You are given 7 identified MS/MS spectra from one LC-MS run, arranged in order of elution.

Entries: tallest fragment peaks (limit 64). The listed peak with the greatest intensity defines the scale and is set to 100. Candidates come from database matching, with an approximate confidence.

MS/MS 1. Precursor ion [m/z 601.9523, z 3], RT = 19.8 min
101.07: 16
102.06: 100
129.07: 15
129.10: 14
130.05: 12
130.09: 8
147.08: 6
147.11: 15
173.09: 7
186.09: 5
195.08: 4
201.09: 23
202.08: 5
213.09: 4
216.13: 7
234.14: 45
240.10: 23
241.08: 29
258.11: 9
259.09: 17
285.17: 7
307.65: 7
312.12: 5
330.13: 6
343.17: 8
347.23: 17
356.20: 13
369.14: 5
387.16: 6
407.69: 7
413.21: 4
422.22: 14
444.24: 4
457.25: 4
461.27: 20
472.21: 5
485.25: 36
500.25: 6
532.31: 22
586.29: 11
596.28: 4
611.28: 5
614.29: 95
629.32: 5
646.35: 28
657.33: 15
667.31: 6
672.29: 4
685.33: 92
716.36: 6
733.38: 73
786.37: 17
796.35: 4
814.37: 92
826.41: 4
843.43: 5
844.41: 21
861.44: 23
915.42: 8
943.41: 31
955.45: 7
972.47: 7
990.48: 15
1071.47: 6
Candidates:
1. RQAEEAEEQSNANLSK 0.99
Calculated monoisotopic mass: 1802.8395 Da
Taxon: Homo sapiens
Identified fragments:
101.07: 16 imm(Q)
102.06: 100 imm(E)
129.07: 15 unknown
129.10: 14 y1-H2O
130.05: 12 unknown
130.09: 8 y1-NH3
147.08: 6 unknown
147.11: 15 y1
173.09: 7 AE-CO internal
186.09: 5 NA internal
195.08: 4 unknown
201.09: 23 AE internal
202.08: 5 SN internal
213.09: 4 unknown
216.13: 7 y2-H2O
234.14: 45 y2
240.10: 23 EQ-H2O internal
241.08: 29 EE-H2O internal
258.11: 9 EQ internal
259.09: 17 EE internal
285.17: 7 b2
307.65: 7 b5²⁺
312.12: 5 AEE-H2O internal
330.13: 6 AEE internal
343.17: 8 b6²⁺
347.23: 17 y3
356.20: 13 b3
369.14: 5 unknown
387.16: 6 SNAN internal
407.69: 7 b7²⁺
413.21: 4 NANL internal
422.22: 14 y8-H2O²⁺
444.24: 4 y4-NH3
457.25: 4 a4
461.27: 20 y4
472.21: 5 b8²⁺
485.25: 36 b4
500.25: 6 unknown
532.31: 22 y5
586.29: 11 a5
596.28: 4 p-NH3³⁺
611.28: 5 unknown
614.29: 95 b5
629.32: 5 y6-NH3
646.35: 28 y6
657.33: 15 a6
667.31: 6 b6-H2O
672.29: 4 b12²⁺
685.33: 92 b6
716.36: 6 y7-NH3
733.38: 73 y7
786.37: 17 a7
796.35: 4 b7-H2O
814.37: 92 b7
826.41: 4 unknown
843.43: 5 y8-H2O
844.41: 21 y8-NH3
861.44: 23 y8
915.42: 8 a8
943.41: 31 b8
955.45: 7 unknown
972.47: 7 y9-H2O
990.48: 15 y9
1071.47: 6 b9

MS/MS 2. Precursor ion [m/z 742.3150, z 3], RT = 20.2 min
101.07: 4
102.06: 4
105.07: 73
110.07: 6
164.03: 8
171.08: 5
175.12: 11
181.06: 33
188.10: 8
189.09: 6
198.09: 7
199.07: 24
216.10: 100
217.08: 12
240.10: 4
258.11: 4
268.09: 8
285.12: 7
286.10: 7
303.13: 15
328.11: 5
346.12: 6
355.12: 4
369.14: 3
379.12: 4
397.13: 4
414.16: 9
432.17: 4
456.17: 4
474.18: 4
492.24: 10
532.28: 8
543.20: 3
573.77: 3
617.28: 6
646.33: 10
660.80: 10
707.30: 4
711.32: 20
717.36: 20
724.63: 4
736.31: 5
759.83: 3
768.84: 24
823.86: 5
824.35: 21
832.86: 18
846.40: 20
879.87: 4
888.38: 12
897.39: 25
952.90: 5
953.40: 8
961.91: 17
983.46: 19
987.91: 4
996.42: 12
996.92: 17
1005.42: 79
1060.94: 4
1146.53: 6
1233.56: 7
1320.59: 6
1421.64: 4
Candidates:
1. SQSEEQDTSSYHEANGNSVR 0.99
Calculated monoisotopic mass: 2223.9265 Da
Taxon: Homo sapiens
Identified fragments:
101.07: 4 imm(Q)
102.06: 4 imm(E)
105.07: 73 unknown
110.07: 6 imm(H)
164.03: 8 unknown
171.08: 5 TS-H2O internal
175.12: 11 y1
181.06: 33 unknown
188.10: 8 a2
189.09: 6 TS internal
198.09: 7 b2-H2O
199.07: 24 b2-NH3
216.10: 100 b2
217.08: 12 SE internal
240.10: 4 EQ-H2O internal
258.11: 4 EQ internal
268.09: 8 unknown
285.12: 7 b3-H2O
286.10: 7 b3-NH3
303.13: 15 b3
328.11: 5 SEE-H2O internal
346.12: 6 SEE internal
355.12: 4 unknown
369.14: 3 unknown
379.12: 4 unknown
397.13: 4 unknown
414.16: 9 b4-H2O
432.17: 4 b4
456.17: 4 unknown
474.18: 4 QSEE internal
492.24: 10 y9²⁺
532.28: 8 y5
543.20: 3 b5-H2O
573.77: 3 y10²⁺
617.28: 6 y11²⁺
646.33: 10 y6
660.80: 10 y12²⁺
707.30: 4 unknown
711.32: 20 y13²⁺
717.36: 20 y7
724.63: 4 unknown
736.31: 5 p-H2O³⁺
759.83: 3 y14-H2O²⁺
768.84: 24 y14²⁺
823.86: 5 y15-H2O²⁺
824.35: 21 y15-NH3²⁺
832.86: 18 y15²⁺
846.40: 20 y8
879.87: 4 unknown
888.38: 12 y16-H2O²⁺
897.39: 25 y16²⁺
952.90: 5 y17-H2O²⁺
953.40: 8 y17-NH3²⁺
961.91: 17 y17²⁺
983.46: 19 y9
987.91: 4 unknown
996.42: 12 y18-H2O²⁺
996.92: 17 y18-NH3²⁺
1005.42: 79 y18²⁺
1060.94: 4 y19-NH3²⁺
1146.53: 6 y10
1233.56: 7 y11
1320.59: 6 y12
1421.64: 4 y13

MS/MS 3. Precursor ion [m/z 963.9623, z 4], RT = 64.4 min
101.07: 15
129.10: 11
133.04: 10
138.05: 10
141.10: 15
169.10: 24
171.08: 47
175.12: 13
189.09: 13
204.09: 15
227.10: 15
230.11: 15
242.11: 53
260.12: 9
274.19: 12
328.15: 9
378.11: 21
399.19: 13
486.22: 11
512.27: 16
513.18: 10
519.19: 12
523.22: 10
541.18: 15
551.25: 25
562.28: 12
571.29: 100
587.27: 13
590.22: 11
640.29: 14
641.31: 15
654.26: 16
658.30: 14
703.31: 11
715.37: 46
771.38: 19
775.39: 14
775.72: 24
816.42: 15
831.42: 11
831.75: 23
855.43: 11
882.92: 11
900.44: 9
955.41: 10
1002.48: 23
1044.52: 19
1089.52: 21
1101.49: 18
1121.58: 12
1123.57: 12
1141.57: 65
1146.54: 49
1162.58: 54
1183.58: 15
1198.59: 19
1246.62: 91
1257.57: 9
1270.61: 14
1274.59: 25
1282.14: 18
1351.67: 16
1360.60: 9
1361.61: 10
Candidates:
1. STAPETAIEC[Carbamidomethyl]TQAPAPASEDEKVVVEPPEGEEKVEK selected as M+1 0.85
2. other 0.15
Calculated monoisotopic mass: 3850.8306 Da
Taxon: Homo sapiens
Identified fragments:
101.07: 15 imm(Q)
129.10: 11 y1-H2O
133.04: 10 imm(C(cam))
138.05: 10 unknown
141.10: 15 AP-CO internal
169.10: 24 AP internal
171.08: 47 b2-H2O
175.12: 13 unknown
189.09: 13 b2
204.09: 15 unknown
227.10: 15 PE internal
230.11: 15 TQ internal
242.11: 53 b3-H2O
260.12: 9 b3
274.19: 12 unknown
328.15: 9 PET internal
378.11: 21 unknown
399.19: 13 TAPE internal
486.22: 11 b5
512.27: 16 PETAI internal
513.18: 10 unknown
519.19: 12 EC[Carbamidomethyl]TQ internal
523.22: 10 unknown
541.18: 15 unknown
551.25: 25 unknown
562.28: 12 y10-H2O²⁺
571.29: 100 y10²⁺
587.27: 13 b6
590.22: 11 unknown
640.29: 14 b7-H2O
641.31: 15 PETAIE internal
654.26: 16 unknown
658.30: 14 b7
703.31: 11 unknown
715.37: 46 unknown
771.38: 19 b8
775.39: 14 y21³⁺
775.72: 24 y21³⁺+i
816.42: 15 unknown
831.42: 11 y23³⁺
831.75: 23 y23³⁺+i
855.43: 11 unknown
882.92: 11 unknown
900.44: 9 b9
955.41: 10 unknown
1002.48: 23 unknown
1044.52: 19 y9
1089.52: 21 unknown
1101.49: 18 unknown
1121.58: 12 unknown
1123.57: 12 y10-H2O
1141.57: 65 y10
1146.54: 49 unknown
1162.58: 54 y21²⁺
1183.58: 15 unknown
1198.59: 19 unknown
1246.62: 91 y23²⁺
1257.57: 9 unknown
1270.61: 14 y11
1274.59: 25 unknown
1282.14: 18 y24²⁺
1351.67: 16 y12-H2O
1360.60: 9 b13
1361.61: 10 b13+i

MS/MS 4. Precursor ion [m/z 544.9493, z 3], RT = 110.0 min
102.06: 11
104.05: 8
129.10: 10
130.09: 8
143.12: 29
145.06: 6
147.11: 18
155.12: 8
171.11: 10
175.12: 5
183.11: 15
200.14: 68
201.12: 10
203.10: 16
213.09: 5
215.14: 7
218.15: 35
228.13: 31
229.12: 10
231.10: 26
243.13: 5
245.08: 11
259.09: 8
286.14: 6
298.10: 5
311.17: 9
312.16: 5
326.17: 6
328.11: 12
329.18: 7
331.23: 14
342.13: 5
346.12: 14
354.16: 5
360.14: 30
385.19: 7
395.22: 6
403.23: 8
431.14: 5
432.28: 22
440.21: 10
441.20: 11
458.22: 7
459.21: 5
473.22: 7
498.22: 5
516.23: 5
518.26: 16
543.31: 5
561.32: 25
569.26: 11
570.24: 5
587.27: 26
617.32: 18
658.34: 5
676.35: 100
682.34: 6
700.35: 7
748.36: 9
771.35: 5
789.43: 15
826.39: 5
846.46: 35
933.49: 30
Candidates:
1. NLTEELSGLDETIAK 0.99
Calculated monoisotopic mass: 1631.8254 Da
Taxon: Homo sapiens
Identified fragments:
102.06: 11 imm(E)
104.05: 8 unknown
129.10: 10 y1-H2O
130.09: 8 y1-NH3
143.12: 29 GL-CO internal
145.06: 6 SG internal
147.11: 18 y1
155.12: 8 unknown
171.11: 10 GL internal
175.12: 5 unknown
183.11: 15 unknown
200.14: 68 a2
201.12: 10 y2-NH3
203.10: 16 TE-CO internal
213.09: 5 TE-H2O internal
215.14: 7 LT internal
218.15: 35 y2
228.13: 31 b2
229.12: 10 LD internal
231.10: 26 TE internal
243.13: 5 EL internal
245.08: 11 DE internal
259.09: 8 EE internal
286.14: 6 GLD internal
298.10: 5 unknown
311.17: 9 b3-H2O
312.16: 5 b3-NH3
326.17: 6 unknown
328.11: 12 DET-H2O internal
329.18: 7 b3
331.23: 14 y3
342.13: 5 TEE-H2O internal
346.12: 14 DET internal
354.16: 5 unknown
360.14: 30 TEE internal
385.19: 7 unknown
395.22: 6 y7²⁺
403.23: 8 unknown
431.14: 5 unknown
432.28: 22 y4
440.21: 10 b4-H2O
441.20: 11 b4-NH3
458.22: 7 b4
459.21: 5 EELS internal
473.22: 7 LTEE internal
498.22: 5 unknown
516.23: 5 unknown
518.26: 16 unknown
543.31: 5 y5-H2O
561.32: 25 y5
569.26: 11 b5-H2O
570.24: 5 b5-NH3
587.27: 26 b5
617.32: 18 unknown
658.34: 5 y6-H2O
676.35: 100 y6
682.34: 6 b6-H2O
700.35: 7 b6
748.36: 9 unknown
771.35: 5 unknown
789.43: 15 y7
826.39: 5 b8-H2O
846.46: 35 y8
933.49: 30 y9

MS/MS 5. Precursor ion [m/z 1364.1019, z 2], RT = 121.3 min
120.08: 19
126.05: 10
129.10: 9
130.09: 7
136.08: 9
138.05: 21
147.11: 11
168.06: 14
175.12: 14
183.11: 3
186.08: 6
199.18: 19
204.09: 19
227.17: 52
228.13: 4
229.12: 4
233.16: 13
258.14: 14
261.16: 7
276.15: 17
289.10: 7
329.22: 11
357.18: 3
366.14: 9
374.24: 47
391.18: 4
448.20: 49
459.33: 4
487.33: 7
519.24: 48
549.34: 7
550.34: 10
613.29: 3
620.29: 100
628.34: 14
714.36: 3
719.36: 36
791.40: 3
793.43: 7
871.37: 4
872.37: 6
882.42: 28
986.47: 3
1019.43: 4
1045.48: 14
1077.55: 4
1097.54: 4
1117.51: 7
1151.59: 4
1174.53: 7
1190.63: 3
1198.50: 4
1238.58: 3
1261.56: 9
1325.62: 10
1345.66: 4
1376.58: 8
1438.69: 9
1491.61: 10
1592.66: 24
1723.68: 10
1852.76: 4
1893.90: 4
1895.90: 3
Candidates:
1. ILFINNC[Carbamidomethyl]QMTDDSEYYVTAGDEK selected as M+1 0.85
2. other 0.15
Calculated monoisotopic mass: 2725.1887 Da
Taxon: Homo sapiens
Identified fragments:
120.08: 19 imm(F)
126.05: 10 unknown
129.10: 9 y1-H2O
130.09: 7 y1-NH3
136.08: 9 imm(Y)
138.05: 21 unknown
147.11: 11 y1
168.06: 14 unknown
175.12: 14 unknown
183.11: 3 unknown
186.08: 6 unknown
199.18: 19 a2
204.09: 19 unknown
227.17: 52 b2
228.13: 4 IN internal
229.12: 4 unknown
233.16: 13 LF-CO internal
258.14: 14 y2-H2O
261.16: 7 LF internal
276.15: 17 y2
289.10: 7 C[Carbamidomethyl]Q internal
329.22: 11 unknown
357.18: 3 unknown
366.14: 9 unknown
374.24: 47 b3
391.18: 4 y3
448.20: 49 y4
459.33: 4 a4
487.33: 7 b4
519.24: 48 y5
549.34: 7 unknown
550.34: 10 unknown
613.29: 3 unknown
620.29: 100 y6
628.34: 14 unknown
714.36: 3 unknown
719.36: 36 y7
791.40: 3 unknown
793.43: 7 unknown
871.37: 4 unknown
872.37: 6 unknown
882.42: 28 y8
986.47: 3 b8-NH3
1019.43: 4 unknown
1045.48: 14 y9
1077.55: 4 unknown
1097.54: 4 unknown
1117.51: 7 b9-NH3
1151.59: 4 unknown
1174.53: 7 y10
1190.63: 3 unknown
1198.50: 4 unknown
1238.58: 3 unknown
1261.56: 9 y11
1325.62: 10 unknown
1345.66: 4 unknown
1376.58: 8 y12
1438.69: 9 unknown
1491.61: 10 y13
1592.66: 24 y14
1723.68: 10 y15
1852.76: 4 unknown
1893.90: 4 unknown
1895.90: 3 unknown

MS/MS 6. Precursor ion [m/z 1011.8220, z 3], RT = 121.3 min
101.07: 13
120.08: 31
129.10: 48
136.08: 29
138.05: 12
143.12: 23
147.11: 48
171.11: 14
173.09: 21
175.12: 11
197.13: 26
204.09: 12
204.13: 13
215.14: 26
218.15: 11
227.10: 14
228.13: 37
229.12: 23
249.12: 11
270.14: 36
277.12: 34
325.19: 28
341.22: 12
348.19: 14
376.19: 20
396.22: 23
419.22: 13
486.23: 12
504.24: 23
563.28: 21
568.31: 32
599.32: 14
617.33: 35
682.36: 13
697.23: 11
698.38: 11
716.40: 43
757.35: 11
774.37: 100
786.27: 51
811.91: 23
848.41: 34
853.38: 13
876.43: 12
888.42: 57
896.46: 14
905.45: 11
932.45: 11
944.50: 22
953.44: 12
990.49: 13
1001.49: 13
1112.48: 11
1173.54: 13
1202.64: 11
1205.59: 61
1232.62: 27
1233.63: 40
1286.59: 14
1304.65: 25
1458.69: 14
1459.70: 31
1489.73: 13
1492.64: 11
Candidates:
1. EFVQLVC[Carbamidomethyl]PDAGQQAGQVGFLNPNGSSQGK selected as M+1 0.90
Calculated monoisotopic mass: 3031.4458 Da
Taxon: Homo sapiens
Identified fragments:
101.07: 13 imm(Q)
120.08: 31 imm(F)
129.10: 48 y1-H2O
136.08: 29 unknown
138.05: 12 unknown
143.12: 23 unknown
147.11: 48 y1
171.11: 14 unknown
173.09: 21 unknown
175.12: 11 unknown
197.13: 26 unknown
204.09: 12 unknown
204.13: 13 y2
215.14: 26 unknown
218.15: 11 unknown
227.10: 14 unknown
228.13: 37 VQ internal
229.12: 23 unknown
249.12: 11 a2
270.14: 36 unknown
277.12: 34 b2
325.19: 28 LNP internal
341.22: 12 VQL internal
348.19: 14 a3
376.19: 20 b3
396.22: 23 unknown
419.22: 13 y4
486.23: 12 b4-H2O
504.24: 23 b4
563.28: 21 y6
568.31: 32 unknown
599.32: 14 b5-H2O
617.33: 35 b5
682.36: 13 unknown
697.23: 11 unknown
698.38: 11 b6-H2O
716.40: 43 b6
757.35: 11 y8-NH3
774.37: 100 y8
786.27: 51 unknown
811.91: 23 unknown
848.41: 34 unknown
853.38: 13 unknown
876.43: 12 b7
888.42: 57 y9
896.46: 14 unknown
905.45: 11 unknown
932.45: 11 unknown
944.50: 22 unknown
953.44: 12 unknown
990.49: 13 unknown
1001.49: 13 y10
1112.48: 11 unknown
1173.54: 13 unknown
1202.64: 11 unknown
1205.59: 61 y12
1232.62: 27 unknown
1233.63: 40 unknown
1286.59: 14 unknown
1304.65: 25 y13
1458.69: 14 unknown
1459.70: 31 unknown
1489.73: 13 y15
1492.64: 11 unknown

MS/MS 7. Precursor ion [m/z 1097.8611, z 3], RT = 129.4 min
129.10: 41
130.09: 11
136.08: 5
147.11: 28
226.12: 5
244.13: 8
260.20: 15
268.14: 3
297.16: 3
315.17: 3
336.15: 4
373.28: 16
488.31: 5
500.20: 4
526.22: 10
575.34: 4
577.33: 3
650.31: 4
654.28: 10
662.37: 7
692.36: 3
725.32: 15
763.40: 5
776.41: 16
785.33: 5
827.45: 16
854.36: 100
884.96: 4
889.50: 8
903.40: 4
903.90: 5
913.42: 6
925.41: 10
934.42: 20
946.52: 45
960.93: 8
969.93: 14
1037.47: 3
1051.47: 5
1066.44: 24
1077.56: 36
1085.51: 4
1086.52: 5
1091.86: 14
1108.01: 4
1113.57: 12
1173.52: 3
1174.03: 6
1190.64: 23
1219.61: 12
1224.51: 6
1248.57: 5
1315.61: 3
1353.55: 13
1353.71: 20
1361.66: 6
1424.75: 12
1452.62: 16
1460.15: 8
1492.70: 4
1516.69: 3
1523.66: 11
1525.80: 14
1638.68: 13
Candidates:
1. [Gln->pyro-Glu]-QREEQAEPDGTEVADKTAYLMGLNSSDLLK 0.99
Calculated monoisotopic mass: 3290.5613 Da
Taxon: Homo sapiens
Identified fragments:
129.10: 41 y1-H2O
130.09: 11 y1-NH3
136.08: 5 imm(Y)
147.11: 28 y1
226.12: 5 unknown
244.13: 8 DK internal
260.20: 15 y2
268.14: 3 b2
297.16: 3 unknown
315.17: 3 ADK internal
336.15: 4 TAY internal
373.28: 16 y3
488.31: 5 y4
500.20: 4 PDGTE internal
526.22: 10 b4
575.34: 4 y5
577.33: 3 unknown
650.31: 4 unknown
654.28: 10 b5
662.37: 7 y6
692.36: 3 unknown
725.32: 15 b6
763.40: 5 y14²⁺
776.41: 16 y7
785.33: 5 unknown
827.45: 16 y15²⁺
854.36: 100 b7
884.96: 4 y16²⁺
889.50: 8 y8
903.40: 4 unknown
903.90: 5 unknown
913.42: 6 unknown
925.41: 10 b17-H2O²⁺
934.42: 20 b17²⁺
946.52: 45 y9
960.93: 8 b18-H2O²⁺
969.93: 14 b18²⁺
1037.47: 3 unknown
1051.47: 5 b19²⁺
1066.44: 24 b9
1077.56: 36 y10
1085.51: 4 unknown
1086.52: 5 unknown
1091.86: 14 p-H2O³⁺
1108.01: 4 b20²⁺
1113.57: 12 y21²⁺
1173.52: 3 b21²⁺
1174.03: 6 b21²⁺+i
1190.64: 23 y11
1219.61: 12 y23²⁺
1224.51: 6 b11
1248.57: 5 unknown
1315.61: 3 b24²⁺
1353.55: 13 b12
1353.71: 20 y12
1361.66: 6 unknown
1424.75: 12 y13
1452.62: 16 b13
1460.15: 8 b27²⁺
1492.70: 4 unknown
1516.69: 3 b28²⁺
1523.66: 11 b14
1525.80: 14 y14
1638.68: 13 b15

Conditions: The biological source of the sample is Homo sapiens. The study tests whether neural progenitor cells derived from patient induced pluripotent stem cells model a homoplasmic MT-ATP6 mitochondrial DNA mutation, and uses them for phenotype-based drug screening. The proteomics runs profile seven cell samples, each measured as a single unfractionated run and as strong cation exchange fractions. Sample conditions: method: strong cation exchange fractionation; extract: strong cation exchange peptide fraction; fraction: SCX fraction 3. Proteins were cut into peptides with trypsin. Fragmentation type: HCD.